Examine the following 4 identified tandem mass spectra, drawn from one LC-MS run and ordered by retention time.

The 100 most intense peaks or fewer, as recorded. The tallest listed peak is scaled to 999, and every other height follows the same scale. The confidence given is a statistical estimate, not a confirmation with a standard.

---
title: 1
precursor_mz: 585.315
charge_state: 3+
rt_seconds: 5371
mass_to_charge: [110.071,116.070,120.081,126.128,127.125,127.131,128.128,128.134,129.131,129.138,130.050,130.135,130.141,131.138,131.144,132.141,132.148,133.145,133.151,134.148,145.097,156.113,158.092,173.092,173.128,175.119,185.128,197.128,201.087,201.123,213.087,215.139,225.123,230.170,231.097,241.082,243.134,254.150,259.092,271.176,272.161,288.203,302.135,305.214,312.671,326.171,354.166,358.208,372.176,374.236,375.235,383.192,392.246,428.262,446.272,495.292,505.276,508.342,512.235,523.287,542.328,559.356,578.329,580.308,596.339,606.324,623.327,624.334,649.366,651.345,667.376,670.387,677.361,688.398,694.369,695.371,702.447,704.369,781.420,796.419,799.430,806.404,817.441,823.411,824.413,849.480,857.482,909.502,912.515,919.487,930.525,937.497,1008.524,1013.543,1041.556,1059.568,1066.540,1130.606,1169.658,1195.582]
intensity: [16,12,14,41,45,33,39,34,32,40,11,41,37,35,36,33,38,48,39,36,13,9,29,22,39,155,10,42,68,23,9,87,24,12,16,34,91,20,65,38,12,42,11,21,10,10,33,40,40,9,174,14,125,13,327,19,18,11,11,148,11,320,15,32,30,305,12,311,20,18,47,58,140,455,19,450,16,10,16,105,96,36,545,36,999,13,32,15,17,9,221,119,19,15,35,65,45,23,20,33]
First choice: (+304.21)-SMTAELEELASIR, 99%
Elemental formula: C68[13C]7H129N17[15N]2O26S | Theoretical neutral mass: 1752.9252 Da | Bond coverage: 12 of 12
Peak labels: 126.13 tag reporter, 127.13 tag reporter, 127.13 tag reporter, 128.13 tag reporter, 128.13 tag reporter, 129.13 tag reporter, 129.14 tag reporter, 130.14 tag reporter, 130.14 tag reporter, 131.14 tag reporter, 131.14 tag reporter, 132.14 tag reporter, 132.15 tag reporter, 133.15 tag reporter, 133.15 tag reporter, 134.15 tag reporter, 145.10 TA-28 internal, 158.09 y1-17, 173.09 TA internal, 173.13 SI-28 internal, 175.12 y1, 185.13 LA internal, 201.09 AE internal, 201.12 SI internal, 215.14 EL-28 internal, 225.12 EL-18 internal, 231.10 EE-28 internal, 241.08 EE-18 internal, 243.13 EL internal, 254.15 LAS-18 internal, 259.09 EE internal, 271.18 y2-17, 272.16 LAS internal, 288.20 y2, 302.14 TAE internal, 305.21 tag ion, 354.17 ELE-18 internal, 358.21 y3-17, 372.18 ELE internal, 375.24 y3, 392.25 b1, 428.26 y4-18, 446.27 y4, 495.29 a2, 505.28 b2-18, 523.29 b2, 542.33 y5-17, 559.36 y5, 596.34 a3, 606.32 b3-18, 624.33 b3, 667.38 a4, 670.39 y6-18, 677.36 b4-18, 688.40 y6, 695.37 b4, 796.42 a5, 799.43 y7-18, 806.40 b5-18, 817.44 y7, 824.41 b5, 909.50 a6, 912.52 y8-18, 919.49 b6-18, 930.53 y8, 937.50 b6, 1041.56 y9-18, 1059.57 y9, 1066.54 b7, 1130.61 y10, 1195.58 b8

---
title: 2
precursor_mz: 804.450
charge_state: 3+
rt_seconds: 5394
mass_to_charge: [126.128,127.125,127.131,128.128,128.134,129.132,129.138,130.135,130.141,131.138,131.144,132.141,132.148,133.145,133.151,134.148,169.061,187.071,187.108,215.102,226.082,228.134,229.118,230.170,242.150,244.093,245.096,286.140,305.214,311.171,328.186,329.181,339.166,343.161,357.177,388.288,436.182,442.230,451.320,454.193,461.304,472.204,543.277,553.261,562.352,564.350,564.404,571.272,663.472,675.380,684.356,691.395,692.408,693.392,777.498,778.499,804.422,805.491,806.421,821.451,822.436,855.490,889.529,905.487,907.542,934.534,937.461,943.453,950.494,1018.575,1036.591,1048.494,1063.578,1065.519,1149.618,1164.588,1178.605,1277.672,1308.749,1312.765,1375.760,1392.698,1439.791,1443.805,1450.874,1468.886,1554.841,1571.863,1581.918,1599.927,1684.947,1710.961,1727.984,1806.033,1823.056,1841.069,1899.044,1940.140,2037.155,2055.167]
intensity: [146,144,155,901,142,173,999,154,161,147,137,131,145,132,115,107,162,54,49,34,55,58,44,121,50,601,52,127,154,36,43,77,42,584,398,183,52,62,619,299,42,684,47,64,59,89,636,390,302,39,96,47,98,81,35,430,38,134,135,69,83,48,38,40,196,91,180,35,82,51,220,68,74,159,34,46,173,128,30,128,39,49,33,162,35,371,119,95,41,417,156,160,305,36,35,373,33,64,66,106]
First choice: (+42.01)-SGGLDVLQMK(+304.21)EEDVLK(+304.21), 99%
Elemental formula: C93[13C]14H181N21[15N]4O34S | Theoretical neutral mass: 2410.3275 Da | Bond coverage: 14 of 15
Peak labels: 126.13 tag reporter, 127.13 tag reporter, 127.13 tag reporter, 128.13 tag reporter, 128.13 tag reporter, 129.13 tag reporter, 129.14 tag reporter, 130.14 tag reporter, 130.14 tag reporter, 131.14 tag reporter, 131.14 tag reporter, 132.14 tag reporter, 132.15 tag reporter, 133.15 tag reporter, 133.15 tag reporter, 134.15 tag reporter, 169.06 b2-18, 187.07 b2, 187.11 DV-28 internal, 215.10 DV internal, 226.08 b3-18, 228.13 GGL internal, 229.12 LD internal, 242.15 LQ internal, 244.09 b3, 245.10 b3 13C, 286.14 GLD internal, 305.21 tag ion, 328.19 LDV internal, 329.18 a4, 339.17 b4-18, 343.16 GGLD internal, 357.18 b4, 451.32 y1, 454.19 b5-18, 472.20 b5, 543.28 a6, 553.26 b6-18, 562.35 K(+304.21)E internal, 564.35 MK(+304.21) internal, 564.40 y2, 571.27 b6, 663.47 y3, 675.38 MK(+304.21)E-18 internal, 684.36 b7, 691.40 K(+304.21)EE internal, 692.41 QMK(+304.21) internal, 693.39 MK(+304.21)E internal, 778.50 y4, 805.49 LQMK(+304.21) internal, 806.42 K(+304.21)EED internal, 821.45 QMK(+304.21)E internal, 822.44 MK(+304.21)EE internal, 855.49 y9-18^2, 889.53 y5-18, 907.54 y5, 943.45 b9, 1018.58 y6-18, 1036.59 y6, 1375.76 b10, 1450.87 y7-18, 1468.89 y7, 1581.92 y8-18, 1599.93 y8, 1710.96 y9-17, 1727.98 y9, 1823.06 y10-18, 1841.07 y10, 1940.14 y11, 2037.16 y12-18, 2055.17 y12

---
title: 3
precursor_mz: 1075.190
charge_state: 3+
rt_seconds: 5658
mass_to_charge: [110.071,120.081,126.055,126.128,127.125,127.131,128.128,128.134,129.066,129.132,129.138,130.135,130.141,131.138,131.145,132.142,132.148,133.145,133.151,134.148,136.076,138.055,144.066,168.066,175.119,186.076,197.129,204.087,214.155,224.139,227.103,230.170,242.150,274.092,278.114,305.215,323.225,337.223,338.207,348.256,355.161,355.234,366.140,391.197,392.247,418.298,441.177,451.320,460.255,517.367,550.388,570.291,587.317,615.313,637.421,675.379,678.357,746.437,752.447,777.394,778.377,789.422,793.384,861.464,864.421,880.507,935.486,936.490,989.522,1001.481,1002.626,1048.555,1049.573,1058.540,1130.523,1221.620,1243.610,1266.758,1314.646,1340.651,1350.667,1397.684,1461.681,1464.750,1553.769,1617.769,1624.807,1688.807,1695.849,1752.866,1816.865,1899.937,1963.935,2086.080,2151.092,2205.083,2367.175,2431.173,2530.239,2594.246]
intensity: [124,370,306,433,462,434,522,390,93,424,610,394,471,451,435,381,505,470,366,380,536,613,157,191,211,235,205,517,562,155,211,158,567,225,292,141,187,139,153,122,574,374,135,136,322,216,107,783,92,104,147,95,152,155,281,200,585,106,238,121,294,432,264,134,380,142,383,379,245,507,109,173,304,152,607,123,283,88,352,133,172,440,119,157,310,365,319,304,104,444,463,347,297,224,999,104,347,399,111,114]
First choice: (+304.21)-SPWNFLGDELYEQSDEEQDSVK(+304.21), 99%
Elemental formula: C130[13C]14H213N29[15N]4O50 | Theoretical neutral mass: 3222.5490 Da | Bond coverage: 12 of 21 | Protein match: CLPTM1 regulator of GABA type A receptor forward trafficking (Clptm1, A0ABK0M049)
Peak labels: 120.08 Imm-F, 126.13 tag reporter, 127.13 tag reporter, 127.13 tag reporter, 128.13 tag reporter, 128.13 tag reporter, 129.13 tag reporter, 129.14 tag reporter, 130.14 tag reporter, 130.14 tag reporter, 131.14 tag reporter, 131.15 tag reporter, 132.14 tag reporter, 132.15 tag reporter, 133.15 tag reporter, 133.15 tag reporter, 134.15 tag reporter, 136.08 Imm-Y, 305.22 tag ion, 392.25 b1, 451.32 y1, 550.39 y2, 637.42 y3, 675.38 b3, 752.45 y4, 789.42 b4, 880.51 y5, 1049.57 b6, 1221.62 b8, 1340.65 y9, 1350.67 b9

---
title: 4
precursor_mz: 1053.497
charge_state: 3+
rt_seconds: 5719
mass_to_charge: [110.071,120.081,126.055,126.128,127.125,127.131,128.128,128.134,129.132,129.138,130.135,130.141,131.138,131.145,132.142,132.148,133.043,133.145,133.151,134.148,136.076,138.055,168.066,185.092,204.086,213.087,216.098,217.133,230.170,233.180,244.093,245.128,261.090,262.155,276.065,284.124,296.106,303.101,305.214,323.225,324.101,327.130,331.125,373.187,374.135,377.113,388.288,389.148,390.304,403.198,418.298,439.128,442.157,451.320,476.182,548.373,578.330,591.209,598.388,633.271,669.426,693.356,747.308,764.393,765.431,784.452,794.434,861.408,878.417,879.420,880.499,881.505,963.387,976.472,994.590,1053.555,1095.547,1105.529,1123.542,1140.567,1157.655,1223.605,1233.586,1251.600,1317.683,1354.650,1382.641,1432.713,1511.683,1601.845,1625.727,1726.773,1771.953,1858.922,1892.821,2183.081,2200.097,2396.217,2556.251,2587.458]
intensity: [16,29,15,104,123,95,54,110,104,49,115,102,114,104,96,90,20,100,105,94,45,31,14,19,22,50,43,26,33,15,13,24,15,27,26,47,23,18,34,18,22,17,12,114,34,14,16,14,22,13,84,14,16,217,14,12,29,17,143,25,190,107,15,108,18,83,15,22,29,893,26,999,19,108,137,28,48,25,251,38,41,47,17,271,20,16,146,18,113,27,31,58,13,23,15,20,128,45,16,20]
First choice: (+304.21)-IC(+57.02)DADPFQMENTDC(+57.02)YLPDAFK(+304.21), 99%
Elemental formula: C126[13C]14H210N28[15N]4O44S3 | Theoretical neutral mass: 3157.4692 Da | Bond coverage: 20 of 20
Peak labels: 120.08 Imm-F, 126.13 tag reporter, 127.13 tag reporter, 127.13 tag reporter, 128.13 tag reporter, 128.13 tag reporter, 129.13 tag reporter, 129.14 tag reporter, 130.14 tag reporter, 130.14 tag reporter, 131.14 tag reporter, 131.15 tag reporter, 132.14 tag reporter, 132.15 tag reporter, 133.04 Imm-C(cam), 133.15 tag reporter, 133.15 tag reporter, 134.15 tag reporter, 136.08 Imm-Y, 185.09 DP-28 internal, 213.09 DP internal, 216.10 NT internal, 217.13 PF-28 internal, 244.09 EN internal, 245.13 PF internal, 261.09 ME internal, 276.07 C(+57.02)D internal, 284.12 ADP internal, 296.11 C(+57.02)Y-28 internal, 305.21 tag ion, 324.10 C(+57.02)Y internal, 331.13 NTD internal, 373.19 PFQ internal, 377.11 TDC(+57.02) internal, 389.15 QME internal, 390.30 a1, 418.30 b1, 439.13 DC(+57.02)Y internal, 451.32 y1, 476.18 MENT internal, 578.33 b2, 598.39 y2, 633.27 PFQME internal, 669.43 y3, 693.36 b3, 747.31 PFQMEN internal, 764.39 b4, 784.45 y4, 861.41 b5-18, 879.42 b5, 881.51 y5, 976.47 b6, 994.59 y6, 1095.55 a7, 1105.53 b7-18, 1123.54 b7, 1157.66 y7, 1223.61 a8, 1251.60 b8, 1317.68 y8, 1354.65 a9, 1382.64 b9, 1432.71 y9, 1511.68 b10, 1625.73 b11, 1726.77 b12

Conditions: Organism of origin: Rattus norvegicus. Recorded for this sample: material: hippocampus; time: young adult (8 weeks old at start); tmt mix: ethanol gavage and water gavage rats; fraction: 20. Peptides were generated by digestion with trypsin. Instrument: Q Exactive HF.